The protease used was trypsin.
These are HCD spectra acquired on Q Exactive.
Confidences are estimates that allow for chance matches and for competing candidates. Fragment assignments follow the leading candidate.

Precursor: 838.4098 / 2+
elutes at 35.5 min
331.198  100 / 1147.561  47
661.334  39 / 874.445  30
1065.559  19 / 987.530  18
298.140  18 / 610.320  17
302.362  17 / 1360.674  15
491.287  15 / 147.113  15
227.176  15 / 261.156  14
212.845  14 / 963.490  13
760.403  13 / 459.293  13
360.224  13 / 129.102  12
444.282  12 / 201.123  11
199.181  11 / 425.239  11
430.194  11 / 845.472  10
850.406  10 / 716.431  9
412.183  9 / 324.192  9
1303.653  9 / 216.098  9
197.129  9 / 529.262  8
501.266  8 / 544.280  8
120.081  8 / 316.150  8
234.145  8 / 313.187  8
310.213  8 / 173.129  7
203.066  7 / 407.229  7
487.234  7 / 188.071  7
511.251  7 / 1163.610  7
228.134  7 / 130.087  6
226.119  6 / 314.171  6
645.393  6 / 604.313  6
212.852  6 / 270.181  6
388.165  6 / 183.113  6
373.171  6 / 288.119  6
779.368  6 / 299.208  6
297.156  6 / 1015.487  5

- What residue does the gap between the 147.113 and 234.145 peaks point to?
  With a residue mass of 87.032, serine (S) matches the gap of 87.032.

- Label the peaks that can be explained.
  y1 = 147.113, y2 = 234.145, y3 = 331.198, y4 = 444.282, y5 = 604.313, y6 = 661.334, y7 = 760.403, y8 = 874.445, y9 = 987.530, y10 = 1147.561, y12 = 1303.653, y13 = 1360.674, b2 = 203.066, b3 = 316.150, b4 = 373.171, b5 = 430.194, b6 = 529.262, b10 = 1015.487, y1-H2O = 129.102, y1-NH3 = 130.087, y3-H2O = 313.187, y3-NH3 = 314.171, b3-H2O = 298.140, b5-H2O = 412.183, b6-H2O = 511.251, a6 = 501.266, internal SL-CO = 173.129, internal SL-H2O = 183.113, internal SL = 201.123, internal LN = 228.134, internal C[+57.0215]LN = 388.165, internal VC[+57.0215]LN = 487.234

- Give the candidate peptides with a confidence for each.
  DSLGGVC[+57.0215]LNVGC[+57.0215]IPSK, probability 0.99

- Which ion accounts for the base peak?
  Ion: y3. m/z: 331.198. Corresponds to the last 3 residues (PSK), charge 1+.

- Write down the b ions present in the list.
  b2, b3, b4, b5, b6 and b10.